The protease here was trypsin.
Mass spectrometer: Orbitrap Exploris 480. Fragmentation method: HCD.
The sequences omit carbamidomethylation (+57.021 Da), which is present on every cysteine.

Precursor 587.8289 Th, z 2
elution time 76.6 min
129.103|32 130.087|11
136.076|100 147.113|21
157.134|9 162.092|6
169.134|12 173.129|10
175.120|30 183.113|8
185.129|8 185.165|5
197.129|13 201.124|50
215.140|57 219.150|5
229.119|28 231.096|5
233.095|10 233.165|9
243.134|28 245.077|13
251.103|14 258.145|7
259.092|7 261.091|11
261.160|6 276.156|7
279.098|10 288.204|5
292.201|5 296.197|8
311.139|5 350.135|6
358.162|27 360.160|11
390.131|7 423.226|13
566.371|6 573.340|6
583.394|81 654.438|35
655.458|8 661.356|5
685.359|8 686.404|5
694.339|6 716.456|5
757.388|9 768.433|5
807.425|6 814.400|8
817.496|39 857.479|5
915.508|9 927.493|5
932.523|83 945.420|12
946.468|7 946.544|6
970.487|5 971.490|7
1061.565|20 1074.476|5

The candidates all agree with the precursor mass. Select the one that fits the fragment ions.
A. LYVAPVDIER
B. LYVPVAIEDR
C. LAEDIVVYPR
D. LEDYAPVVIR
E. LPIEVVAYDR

D, peptide LEDYAPVVIR. Tally of matched b and y ions: 2 for A, 2 for B, 3 for C, 10 for D and 2 for E.

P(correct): 0.99
Fragment matches:
mz,ion
136.076,Imm-Y
932.523,y8
583.394,y5
215.140,a2
817.496,y7
654.438,y6
175.120,y1
243.134,b2
358.162,b3
1061.565,y9
251.103,int(DY-CO)
197.129,int(PV)
245.077,int(ED)
169.134,int(PV-CO)
279.098,int(DY)
296.197,int(PVV)
350.135,int(DYA)
566.371,y5-NH3
288.204,y2
292.201,y5(2+)